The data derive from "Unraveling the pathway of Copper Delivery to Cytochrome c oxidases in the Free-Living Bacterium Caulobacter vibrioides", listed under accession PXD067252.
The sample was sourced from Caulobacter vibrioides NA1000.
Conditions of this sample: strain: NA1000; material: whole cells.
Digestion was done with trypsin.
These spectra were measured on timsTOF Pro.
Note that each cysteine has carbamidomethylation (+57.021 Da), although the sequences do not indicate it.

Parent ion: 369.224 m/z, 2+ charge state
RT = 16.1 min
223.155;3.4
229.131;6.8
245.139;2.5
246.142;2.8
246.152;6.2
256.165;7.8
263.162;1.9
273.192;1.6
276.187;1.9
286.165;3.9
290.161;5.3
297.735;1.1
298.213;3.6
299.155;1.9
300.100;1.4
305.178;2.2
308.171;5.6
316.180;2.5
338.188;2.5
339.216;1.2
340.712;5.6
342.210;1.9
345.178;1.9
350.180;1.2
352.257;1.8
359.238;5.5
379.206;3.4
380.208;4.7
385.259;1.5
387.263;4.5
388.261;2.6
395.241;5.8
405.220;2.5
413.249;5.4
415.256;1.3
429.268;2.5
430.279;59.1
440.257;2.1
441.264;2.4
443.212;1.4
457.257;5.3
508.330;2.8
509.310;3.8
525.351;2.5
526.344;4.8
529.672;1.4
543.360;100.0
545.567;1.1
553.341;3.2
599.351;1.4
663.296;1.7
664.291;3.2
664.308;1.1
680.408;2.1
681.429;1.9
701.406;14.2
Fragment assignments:
- y_2 +AR, 246.152
- y_3 +I, 359.238
- y_4 +A, 430.279
- y_5 +L, 543.360
- y_6 +H, 680.408
- y_6++, 340.712
- b_3 +GHL, 308.171
- b_4 +A, 379.206
- y_2-NH3, 229.131
- y_3-NH3, 342.210
- y_4-NH3, 413.249
- b_3-H2O, 290.161
- int. AIA, 256.165
- int. LAI, 298.213
Match: GHLAIAR
Est. probability: 98%
Also possible: none
Calculated monoisotopic mass: 736.4344 Da
Backbone bonds with an ion: 5 of 6
Protein match: Xaa-pro aminopeptidase (CCNA_01593, A0A0H3C8H0)
Location: 440-446
Protein's organism: Caulobacter vibrioides
Neutral mass: 736.433 Da